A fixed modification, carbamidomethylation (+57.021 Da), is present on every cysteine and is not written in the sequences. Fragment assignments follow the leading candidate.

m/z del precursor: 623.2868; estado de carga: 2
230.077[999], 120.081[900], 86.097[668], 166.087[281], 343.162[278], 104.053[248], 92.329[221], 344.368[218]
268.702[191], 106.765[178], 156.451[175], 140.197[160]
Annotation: 230.08 -> b_2+ | 120.08 -> imm(F) | 86.10 -> imm(L/I) | 166.09 -> y_1+ | 343.16 -> b_3+ | 104.05 -> imm(M)
Interpretation: DNIYPAFQMF
How sure: 45%
Could also be: something unlisted (prob. 55%)
Observed mass: 1244.559 Da

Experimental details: Sample from Mus musculus. Experimental condition: strain: 4T1; tumor type: breast cancer; extract: membrane-enriched fraction. Protein cleavage by trypsin. The peptide ions were fragmented by HCD; the mass spectrometer was Q Exactive.